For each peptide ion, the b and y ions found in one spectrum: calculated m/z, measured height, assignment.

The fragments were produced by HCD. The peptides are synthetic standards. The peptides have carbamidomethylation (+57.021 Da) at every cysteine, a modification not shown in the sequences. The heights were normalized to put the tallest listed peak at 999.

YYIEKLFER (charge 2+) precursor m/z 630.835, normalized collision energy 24
175.119 186 y1
304.162 67 y2
327.134 852 b2
346.708 15 y5^2+
411.229 46 y6^2+
440.218 210 b3
451.230 238 y3
467.771 877 y7^2+
549.303 559 y8^2+
564.314 440 y4
569.261 148 b4
692.409 497 y5
697.356 82 b5
810.440 127 b6
821.452 757 y6
934.536 999 y7
957.508 52 b7
1086.551 83 b8
1097.599 46 y8

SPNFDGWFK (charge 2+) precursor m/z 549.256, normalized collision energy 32
147.113 343 y1
185.092 397 b2
294.181 481 y2
299.135 80 b3
400.192 19 y6^2+
446.203 42 b4
480.261 82 y3
505.740 999 y8^2+
537.282 503 y4
561.230 47 b5
618.252 24 b6
652.309 476 y5
799.377 643 y6
804.331 31 b7
913.420 891 y7
951.400 10 b8
1010.473 53 y8

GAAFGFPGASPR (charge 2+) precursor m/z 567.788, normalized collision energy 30
129.066 70 b2
175.119 3 y1
200.103 183 b3
272.172 24 y2
292.661 121 y6^2+
347.171 21 b4
359.204 16 y3
366.195 29 y7^2+
404.193 74 b5
430.241 9 y4
468.240 9 y9^2+
487.262 55 y5
551.261 34 b6
584.315 999 y6
648.314 3 b7
731.383 143 y7
788.405 513 y8
935.473 142 y9
1006.510 27 y10

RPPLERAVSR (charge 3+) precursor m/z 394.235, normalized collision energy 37
127.584 2 b2^2+
175.119 283 y1
176.111 12 b3^2+
181.113 5 y3^2+
216.632 3 y4^2+
254.161 387 b2
262.151 172 y2
294.682 181 y5^2+
297.174 9 b5^2+
351.214 25 b3
359.204 29 y6^2+
361.219 211 y3
375.224 143 b6^2+
410.743 59 b7^2+
415.746 72 y7^2+
432.257 440 y4
460.277 51 b8^2+
464.272 812 y8^2+
503.793 136 b9^2+
512.799 999 y9^2+
588.358 14 y5
593.341 150 b5
717.400 8 y6
820.479 4 b7
830.484 8 y7
927.537 35 y8
1024.590 9 y9

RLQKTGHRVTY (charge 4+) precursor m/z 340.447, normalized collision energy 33
176.120 14 b4^3+
182.081 585 y1
199.629 22 b3^2+
270.192 999 b2
274.496 49 b7^3+
283.129 165 y2
314.200 99 b5^2+
326.530 299 b8^3+
338.182 122 y5^2+
342.711 28 b6^2+
359.553 49 b9^3+
366.693 44 y6^2+
393.235 46 b10^3+
398.251 463 b3
411.241 113 b7^2+
417.217 65 y7^2+
489.291 179 b8^2+
526.346 340 b4
538.298 242 y4
675.357 94 y5
684.415 37 b6
732.379 189 y6
833.426 207 y7

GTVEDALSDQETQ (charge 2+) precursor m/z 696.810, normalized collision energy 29
147.076 999 y1
159.076 61 b2
248.124 821 y2
258.145 63 b3
377.167 82 y3
387.187 122 b4
502.214 82 b5
505.225 89 y4
573.251 243 b6
620.252 61 y5
686.336 194 b7
707.284 183 y6
773.368 56 b8
820.368 102 y7
888.395 51 b9
891.405 38 y8
1006.432 18 y9
1016.453 22 b10
1145.496 60 b11
1246.543 45 b12

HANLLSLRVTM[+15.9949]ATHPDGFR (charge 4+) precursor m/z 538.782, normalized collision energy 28
175.119 113 y1
209.103 343 b2
296.148 564 y5^2+
364.677 155 y6^2+
379.209 214 y3
436.230 113 b4
475.594 47 b13^3+
494.236 101 y4
521.280 228 b14^3+
535.272 146 y14^3+
574.761 31 y10^2+
591.289 999 y5
626.845 80 b11^2+
636.346 46 b6
648.676 440 y17^3+
662.364 153 b12^2+
672.355 548 y18^3+
712.888 233 b13^2+
728.347 106 y6
758.888 42 y13^2+
781.417 83 b14^2+
802.404 40 y14^2+
858.946 90 y15^2+

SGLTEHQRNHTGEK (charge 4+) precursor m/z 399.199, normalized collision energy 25
145.061 205 b2
147.113 370 y1
229.114 71 y6^3+
258.145 99 b3
286.145 52 y5^2+
333.177 132 y3
369.520 135 y9^3+
421.217 56 y7^2+
434.225 234 y4
440.213 290 b12^3+
446.217 999 y11^3+
483.911 686 y12^3+
485.247 162 y8^2+
488.235 110 b5
502.918 823 y13^3+
512.252 41 b9^2+
553.776 344 y9^2+
571.283 190 y5
618.297 237 y10^2+
659.816 98 b12^2+
668.821 749 y11^2+